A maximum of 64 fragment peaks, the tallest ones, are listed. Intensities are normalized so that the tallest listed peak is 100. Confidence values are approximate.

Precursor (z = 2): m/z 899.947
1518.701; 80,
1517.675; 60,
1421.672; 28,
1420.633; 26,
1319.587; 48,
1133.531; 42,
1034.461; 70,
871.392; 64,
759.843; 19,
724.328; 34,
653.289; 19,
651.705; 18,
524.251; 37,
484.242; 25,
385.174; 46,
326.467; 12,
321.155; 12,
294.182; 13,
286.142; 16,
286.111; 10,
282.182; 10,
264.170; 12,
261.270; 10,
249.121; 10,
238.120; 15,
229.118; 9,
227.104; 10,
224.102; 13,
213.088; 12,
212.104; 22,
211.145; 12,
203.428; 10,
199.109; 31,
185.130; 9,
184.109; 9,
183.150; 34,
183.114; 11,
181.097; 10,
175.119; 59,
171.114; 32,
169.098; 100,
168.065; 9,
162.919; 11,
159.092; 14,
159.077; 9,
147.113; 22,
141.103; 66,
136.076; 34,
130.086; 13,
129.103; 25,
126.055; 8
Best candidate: APIPTGEVYFAESFDR
Confidence: 0.99
Could also be: none close
PTMs: none
Molecular formula: C83H119N19O26
Calculated monoisotopic mass: 1797.8574 Da
Share of listed intensity explained: 64%
Organism: Cavia porcellus
Residues whose order the peaks leave open: A1-P2, G6-E7, S13-D15
Marked peaks: 136.08 is imm Y, 141.10 is a2+, 159.08 is internal-TG, 169.10 is b2+, 171.11 is internal-PT-CO, 175.12 is y1+, 181.10 is internal-PT-H2O, 183.15 is internal-PI-CO, 199.11 is internal-PT, 211.15 is internal-PI, 229.12 is internal-EV, 264.17 is b3-H2O+, 282.18 is b3+, 286.14 is internal-GEV, 385.17 is internal-PTGE, 484.24 is internal-PTGEV, 524.25 is y4+, 653.29 is y5+, 724.33 is y6+, 871.39 is y7+, 1034.46 is y8+, 1133.53 is y9+, 1319.59 is y11+, 1420.63 is y12+

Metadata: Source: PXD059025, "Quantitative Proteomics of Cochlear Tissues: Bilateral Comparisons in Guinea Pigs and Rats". Organisms in this study: Rattus norvegicus and Cavia porcellus. Sample details: run type: fraction series; material: cochlea (whole tissue); health: healthy; extract: SDS-PAGE in-gel trypsin digest; fraction: gel slice 3. Protease for the digest: trypsin. Spectra from Q Exactive, fragmentation method HCD.